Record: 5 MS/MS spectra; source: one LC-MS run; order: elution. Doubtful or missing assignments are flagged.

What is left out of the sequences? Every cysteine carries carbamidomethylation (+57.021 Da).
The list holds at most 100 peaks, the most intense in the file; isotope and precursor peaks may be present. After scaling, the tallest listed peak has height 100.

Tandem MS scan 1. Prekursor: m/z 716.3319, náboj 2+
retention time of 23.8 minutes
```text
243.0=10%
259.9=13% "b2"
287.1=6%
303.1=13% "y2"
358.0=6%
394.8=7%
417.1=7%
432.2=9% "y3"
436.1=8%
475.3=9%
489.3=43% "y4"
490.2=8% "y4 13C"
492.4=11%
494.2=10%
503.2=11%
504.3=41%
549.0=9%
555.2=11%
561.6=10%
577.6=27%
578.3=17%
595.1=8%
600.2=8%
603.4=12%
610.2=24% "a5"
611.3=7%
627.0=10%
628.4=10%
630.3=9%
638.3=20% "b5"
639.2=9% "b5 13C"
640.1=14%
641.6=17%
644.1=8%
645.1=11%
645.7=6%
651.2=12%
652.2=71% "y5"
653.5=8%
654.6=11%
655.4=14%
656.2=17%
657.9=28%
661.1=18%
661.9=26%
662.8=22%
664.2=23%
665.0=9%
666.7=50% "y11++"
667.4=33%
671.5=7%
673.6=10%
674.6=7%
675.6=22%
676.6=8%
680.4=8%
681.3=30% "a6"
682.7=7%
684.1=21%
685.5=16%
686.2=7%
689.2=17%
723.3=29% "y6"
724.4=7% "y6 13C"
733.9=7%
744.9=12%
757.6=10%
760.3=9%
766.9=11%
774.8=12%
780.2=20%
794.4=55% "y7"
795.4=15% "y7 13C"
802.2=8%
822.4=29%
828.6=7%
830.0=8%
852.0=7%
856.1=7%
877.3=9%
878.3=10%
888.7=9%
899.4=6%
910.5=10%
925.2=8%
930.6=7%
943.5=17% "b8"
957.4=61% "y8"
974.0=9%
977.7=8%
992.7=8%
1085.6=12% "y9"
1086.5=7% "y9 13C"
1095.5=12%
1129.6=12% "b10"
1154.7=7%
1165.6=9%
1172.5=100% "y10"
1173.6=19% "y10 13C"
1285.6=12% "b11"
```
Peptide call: VCSQYAAYGEK[Formyl]K 90%
Calculated mass: 1430.6500 Da
Mass error: -0.5 ppm
Bond coverage: 11 of 11
Measured neutral mass: 1430.649 Da

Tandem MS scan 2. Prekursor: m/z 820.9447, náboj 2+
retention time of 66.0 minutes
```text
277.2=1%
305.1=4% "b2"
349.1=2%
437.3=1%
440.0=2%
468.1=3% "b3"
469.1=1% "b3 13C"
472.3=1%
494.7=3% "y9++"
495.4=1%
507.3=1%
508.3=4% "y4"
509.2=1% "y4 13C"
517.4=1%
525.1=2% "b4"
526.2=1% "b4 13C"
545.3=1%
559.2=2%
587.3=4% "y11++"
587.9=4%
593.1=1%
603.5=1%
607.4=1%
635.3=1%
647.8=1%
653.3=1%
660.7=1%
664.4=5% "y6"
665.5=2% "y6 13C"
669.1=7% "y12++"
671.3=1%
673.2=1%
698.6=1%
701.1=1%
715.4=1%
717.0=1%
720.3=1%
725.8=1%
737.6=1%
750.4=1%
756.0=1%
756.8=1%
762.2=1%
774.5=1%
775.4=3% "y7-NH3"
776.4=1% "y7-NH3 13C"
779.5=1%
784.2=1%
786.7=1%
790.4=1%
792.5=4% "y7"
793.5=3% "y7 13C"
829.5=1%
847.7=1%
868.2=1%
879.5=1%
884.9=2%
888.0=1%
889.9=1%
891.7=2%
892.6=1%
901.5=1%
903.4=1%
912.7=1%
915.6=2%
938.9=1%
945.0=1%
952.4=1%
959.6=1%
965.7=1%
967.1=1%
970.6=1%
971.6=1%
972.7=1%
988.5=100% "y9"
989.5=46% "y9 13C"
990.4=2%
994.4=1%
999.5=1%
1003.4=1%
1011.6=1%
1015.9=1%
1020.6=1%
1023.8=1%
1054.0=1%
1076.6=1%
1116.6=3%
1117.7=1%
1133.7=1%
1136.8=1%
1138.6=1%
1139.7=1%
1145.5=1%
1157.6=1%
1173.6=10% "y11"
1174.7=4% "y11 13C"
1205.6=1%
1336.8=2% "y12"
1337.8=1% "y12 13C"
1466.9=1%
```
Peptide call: [Formyl]-YIYGKPVQGVAYVR 85%
Calculated mass: 1639.8722 Da
Mass error: +1.6 ppm
Bond coverage: 7 of 13
Measured neutral mass: 1639.875 Da

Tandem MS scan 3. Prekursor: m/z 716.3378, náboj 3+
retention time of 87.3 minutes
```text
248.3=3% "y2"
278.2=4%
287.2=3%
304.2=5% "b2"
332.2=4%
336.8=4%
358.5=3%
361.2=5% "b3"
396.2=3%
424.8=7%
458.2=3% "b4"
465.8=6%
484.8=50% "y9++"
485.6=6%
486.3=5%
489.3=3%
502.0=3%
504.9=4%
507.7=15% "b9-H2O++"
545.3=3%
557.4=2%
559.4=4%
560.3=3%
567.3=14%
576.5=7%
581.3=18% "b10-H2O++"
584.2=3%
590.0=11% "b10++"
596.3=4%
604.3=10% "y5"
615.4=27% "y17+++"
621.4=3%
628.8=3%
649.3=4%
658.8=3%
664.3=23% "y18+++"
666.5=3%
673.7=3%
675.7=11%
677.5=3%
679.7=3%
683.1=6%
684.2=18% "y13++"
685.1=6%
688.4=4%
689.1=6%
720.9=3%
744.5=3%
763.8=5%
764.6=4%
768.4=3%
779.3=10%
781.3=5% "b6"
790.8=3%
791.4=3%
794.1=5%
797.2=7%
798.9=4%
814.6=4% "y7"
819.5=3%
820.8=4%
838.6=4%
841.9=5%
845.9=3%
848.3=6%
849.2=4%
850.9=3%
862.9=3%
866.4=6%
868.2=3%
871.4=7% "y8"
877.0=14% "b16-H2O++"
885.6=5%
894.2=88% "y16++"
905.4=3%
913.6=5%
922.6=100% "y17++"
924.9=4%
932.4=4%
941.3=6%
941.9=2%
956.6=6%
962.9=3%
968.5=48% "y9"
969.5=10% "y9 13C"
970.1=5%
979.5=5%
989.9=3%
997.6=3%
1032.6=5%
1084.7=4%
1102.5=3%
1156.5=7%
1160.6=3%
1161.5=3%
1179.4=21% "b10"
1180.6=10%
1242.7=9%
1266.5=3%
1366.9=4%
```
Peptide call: [Formyl]-QFGPYCGHGFPGPLNIETK 90%
Calculated mass: 2145.9942 Da
Mass error: -1.2 ppm
Bond coverage: 10 of 18
Measured neutral mass: 2145.992 Da

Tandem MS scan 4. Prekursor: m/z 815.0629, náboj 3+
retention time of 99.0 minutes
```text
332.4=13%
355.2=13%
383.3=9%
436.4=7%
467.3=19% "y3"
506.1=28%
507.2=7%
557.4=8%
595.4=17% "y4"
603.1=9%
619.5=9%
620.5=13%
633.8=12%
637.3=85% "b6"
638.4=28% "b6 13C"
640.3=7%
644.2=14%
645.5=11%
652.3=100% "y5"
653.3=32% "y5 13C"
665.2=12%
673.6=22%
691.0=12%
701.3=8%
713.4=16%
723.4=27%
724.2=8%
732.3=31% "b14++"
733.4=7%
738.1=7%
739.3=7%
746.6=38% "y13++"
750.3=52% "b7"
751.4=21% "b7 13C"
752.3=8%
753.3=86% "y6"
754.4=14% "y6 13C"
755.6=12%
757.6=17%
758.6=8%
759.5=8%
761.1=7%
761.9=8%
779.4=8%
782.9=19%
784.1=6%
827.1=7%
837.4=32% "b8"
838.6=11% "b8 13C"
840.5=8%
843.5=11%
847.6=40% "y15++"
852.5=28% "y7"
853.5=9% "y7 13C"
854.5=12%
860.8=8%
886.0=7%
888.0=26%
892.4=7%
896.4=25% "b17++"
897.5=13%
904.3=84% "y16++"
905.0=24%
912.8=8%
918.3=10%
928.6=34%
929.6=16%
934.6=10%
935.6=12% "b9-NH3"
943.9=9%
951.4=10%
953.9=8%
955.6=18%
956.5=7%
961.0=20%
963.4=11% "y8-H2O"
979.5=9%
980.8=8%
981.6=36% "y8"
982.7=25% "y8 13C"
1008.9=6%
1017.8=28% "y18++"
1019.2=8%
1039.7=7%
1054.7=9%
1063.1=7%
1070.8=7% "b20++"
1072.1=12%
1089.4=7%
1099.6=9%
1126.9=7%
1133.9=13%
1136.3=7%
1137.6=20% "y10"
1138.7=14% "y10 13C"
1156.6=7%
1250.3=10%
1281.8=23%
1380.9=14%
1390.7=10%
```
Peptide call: [Formyl]-QGPVNLLSDPEQGVEVTGQYER 75%
Measured neutral mass: 2442.167 Da

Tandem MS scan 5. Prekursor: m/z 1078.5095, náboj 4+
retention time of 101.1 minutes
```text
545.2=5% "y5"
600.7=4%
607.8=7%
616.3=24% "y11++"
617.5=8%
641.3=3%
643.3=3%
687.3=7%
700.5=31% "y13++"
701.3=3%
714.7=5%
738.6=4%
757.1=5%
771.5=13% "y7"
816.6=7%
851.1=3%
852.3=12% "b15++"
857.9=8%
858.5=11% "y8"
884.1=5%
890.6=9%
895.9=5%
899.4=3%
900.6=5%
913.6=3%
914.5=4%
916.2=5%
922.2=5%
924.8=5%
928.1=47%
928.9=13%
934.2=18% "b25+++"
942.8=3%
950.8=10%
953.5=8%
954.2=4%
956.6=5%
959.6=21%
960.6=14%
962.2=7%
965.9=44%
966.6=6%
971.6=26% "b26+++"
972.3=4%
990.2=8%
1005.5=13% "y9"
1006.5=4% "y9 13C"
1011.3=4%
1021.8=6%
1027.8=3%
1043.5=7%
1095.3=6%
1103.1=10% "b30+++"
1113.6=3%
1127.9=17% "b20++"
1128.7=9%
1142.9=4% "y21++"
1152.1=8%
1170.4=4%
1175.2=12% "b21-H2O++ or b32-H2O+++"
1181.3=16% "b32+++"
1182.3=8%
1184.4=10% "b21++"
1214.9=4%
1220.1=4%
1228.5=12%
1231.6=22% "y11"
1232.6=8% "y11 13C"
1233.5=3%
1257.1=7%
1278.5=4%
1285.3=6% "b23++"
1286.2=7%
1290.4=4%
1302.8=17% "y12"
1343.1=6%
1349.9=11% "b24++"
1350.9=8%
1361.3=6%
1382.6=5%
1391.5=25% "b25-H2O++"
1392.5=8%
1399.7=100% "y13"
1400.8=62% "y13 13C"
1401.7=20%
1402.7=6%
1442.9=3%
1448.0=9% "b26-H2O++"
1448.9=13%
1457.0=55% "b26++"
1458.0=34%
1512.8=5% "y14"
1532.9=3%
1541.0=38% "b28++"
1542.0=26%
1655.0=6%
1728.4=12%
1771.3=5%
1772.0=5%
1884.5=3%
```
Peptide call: YRLHDNQN[Deamidated]GWSGDSAPVELILSDETLPAPEFSPEPESGR 70%; or YRLHDN[Deamidated]QNGWSGDSAPVELILSDETLPAPEFSPEPESGR 15%; or YRLHDNQ[Deamidated]NGWSGDSAPVELILSDETLPAPEFSPEPESGR 5%
These differ only in where the modification sits.
Measured neutral mass: 4310.009 Da

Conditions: Organism: Homo sapiens. Recorded for this sample: material: blood plasma, immunodepleted of 14 abundant proteins. For digestion, trypsin was used. Fragmentation was carried out by CID, with LTQ Orbitrap Elite as the instrument. Expect fragment mass errors of up to 0.5 m/z.